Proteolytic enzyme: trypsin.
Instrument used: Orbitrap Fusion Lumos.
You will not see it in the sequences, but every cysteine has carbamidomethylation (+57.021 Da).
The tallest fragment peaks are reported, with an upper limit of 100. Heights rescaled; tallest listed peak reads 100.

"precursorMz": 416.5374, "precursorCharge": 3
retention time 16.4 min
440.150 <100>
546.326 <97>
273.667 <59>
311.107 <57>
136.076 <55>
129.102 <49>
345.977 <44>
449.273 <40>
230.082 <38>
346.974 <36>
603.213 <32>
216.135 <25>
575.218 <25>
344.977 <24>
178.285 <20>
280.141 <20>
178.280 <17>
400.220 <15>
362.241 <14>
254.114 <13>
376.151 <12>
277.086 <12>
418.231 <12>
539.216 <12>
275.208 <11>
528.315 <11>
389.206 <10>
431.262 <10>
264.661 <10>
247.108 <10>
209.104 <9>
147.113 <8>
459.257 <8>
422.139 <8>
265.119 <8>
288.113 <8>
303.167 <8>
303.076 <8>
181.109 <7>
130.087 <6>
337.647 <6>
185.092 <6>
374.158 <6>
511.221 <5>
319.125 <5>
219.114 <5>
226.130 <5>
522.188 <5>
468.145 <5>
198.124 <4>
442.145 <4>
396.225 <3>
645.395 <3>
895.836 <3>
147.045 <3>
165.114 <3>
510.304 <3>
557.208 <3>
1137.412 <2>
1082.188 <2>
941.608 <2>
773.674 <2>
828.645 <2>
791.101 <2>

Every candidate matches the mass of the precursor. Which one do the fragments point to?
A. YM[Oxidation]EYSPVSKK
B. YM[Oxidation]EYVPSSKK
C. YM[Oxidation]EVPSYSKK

YM[Oxidation]EYVPSSKK, candidate B. A count of matched b and y ions gives 7 for A, 10 for B and 6 for C.

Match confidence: confident
Ions assigned:
y1 +K 147.113
y2 +K 275.208
y3 +S 362.241
y4 +S 449.273
y5 +P 546.326
y5^2+ 273.667
y6 +V 645.395
b2 +YM[Oxidation] 311.107
b3 +E 440.150
b4 +Y 603.213
y1-18 129.102
y1-17 130.087
y4-18 431.262
y4-18^2+ 216.135
y5-18 528.315
y5-18^2+ 264.661
b2-64 247.108
b3-64 376.151
b3-18 422.139
b4-64 539.216
a4 575.218
int. PS 185.092
int. M[Oxidation]E 277.086
int. SSK 303.167
int. PSSK 400.220
Imm-Y 136.076